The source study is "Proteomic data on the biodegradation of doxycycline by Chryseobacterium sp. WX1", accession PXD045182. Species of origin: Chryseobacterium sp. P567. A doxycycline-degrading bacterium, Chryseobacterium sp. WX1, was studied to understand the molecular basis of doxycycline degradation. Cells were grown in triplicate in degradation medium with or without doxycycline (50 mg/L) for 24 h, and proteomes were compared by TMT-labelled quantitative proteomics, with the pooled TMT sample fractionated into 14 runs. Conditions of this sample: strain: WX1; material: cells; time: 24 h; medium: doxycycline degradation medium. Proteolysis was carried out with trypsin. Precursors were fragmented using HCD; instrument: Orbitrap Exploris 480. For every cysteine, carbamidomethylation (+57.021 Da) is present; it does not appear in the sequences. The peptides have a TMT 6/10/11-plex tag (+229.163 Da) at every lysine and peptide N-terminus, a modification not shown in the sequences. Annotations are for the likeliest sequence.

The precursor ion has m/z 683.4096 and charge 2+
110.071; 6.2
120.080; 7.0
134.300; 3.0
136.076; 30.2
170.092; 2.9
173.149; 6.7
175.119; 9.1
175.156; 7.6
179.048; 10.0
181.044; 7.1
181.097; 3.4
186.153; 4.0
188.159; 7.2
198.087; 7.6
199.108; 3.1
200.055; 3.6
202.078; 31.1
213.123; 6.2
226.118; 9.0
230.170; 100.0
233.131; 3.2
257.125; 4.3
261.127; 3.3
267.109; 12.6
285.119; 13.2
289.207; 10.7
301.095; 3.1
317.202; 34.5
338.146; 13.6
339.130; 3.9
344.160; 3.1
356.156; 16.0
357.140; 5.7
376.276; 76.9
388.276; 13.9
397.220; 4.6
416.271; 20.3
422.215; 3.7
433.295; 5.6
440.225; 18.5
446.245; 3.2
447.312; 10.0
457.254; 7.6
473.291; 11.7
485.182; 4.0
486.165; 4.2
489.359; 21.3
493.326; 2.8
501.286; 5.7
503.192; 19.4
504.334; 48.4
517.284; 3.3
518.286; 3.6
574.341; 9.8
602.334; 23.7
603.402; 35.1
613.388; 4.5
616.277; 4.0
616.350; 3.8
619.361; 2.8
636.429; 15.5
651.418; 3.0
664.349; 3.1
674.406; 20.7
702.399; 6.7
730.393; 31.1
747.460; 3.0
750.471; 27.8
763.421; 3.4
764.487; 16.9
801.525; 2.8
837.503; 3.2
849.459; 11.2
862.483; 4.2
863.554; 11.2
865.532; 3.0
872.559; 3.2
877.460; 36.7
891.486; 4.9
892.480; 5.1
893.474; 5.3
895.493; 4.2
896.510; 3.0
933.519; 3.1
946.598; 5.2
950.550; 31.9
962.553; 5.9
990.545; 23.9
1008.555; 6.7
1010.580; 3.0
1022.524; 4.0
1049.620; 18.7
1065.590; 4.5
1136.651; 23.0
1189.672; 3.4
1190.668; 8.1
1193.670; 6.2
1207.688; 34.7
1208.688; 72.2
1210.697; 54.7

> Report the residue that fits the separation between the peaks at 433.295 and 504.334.
The residue matching the gap of 71.039 is alanine (A), residue mass 71.037.

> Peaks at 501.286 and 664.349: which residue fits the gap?
The gap amounts to 163.063; the matching residue is tyrosine (Y) at residue mass 163.063.

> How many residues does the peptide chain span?
The peptide has 9 residues.

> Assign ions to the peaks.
[(376.276, "y1 +K"), (433.295, "y2 +G"), (504.334, "y3 +A"), (603.402, "y4 +V"), (865.532, "y6 +YV"), (501.286, "b3 +VGD"), (664.349, "b4 +Y"), (763.421, "b5 +V"), (862.483, "b6 +V"), (933.519, "b7 +A"), (990.545, "b8 +G"), (416.271, "y2-NH3"), (962.553, "y7-H2O"), (473.291, "a3"), (674.406, "p-H2O^2"), (136.076, "Y immonium"), (230.170, "tag ion")]

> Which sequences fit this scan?
VGDYVVAGK, fairly high

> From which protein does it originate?
Translation initiation factor IF-2 (infB, A0A411DR33, Chryseobacterium indologenes), residues 692 to 700; it is shared, with other genes numbering 1.

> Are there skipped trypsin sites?
Count: 0.

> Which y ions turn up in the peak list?
y1, y2, y3, y4 and y6.

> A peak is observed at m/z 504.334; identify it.
m/z 504.334 = y3; the last 3 residues (AGK), charge 1+.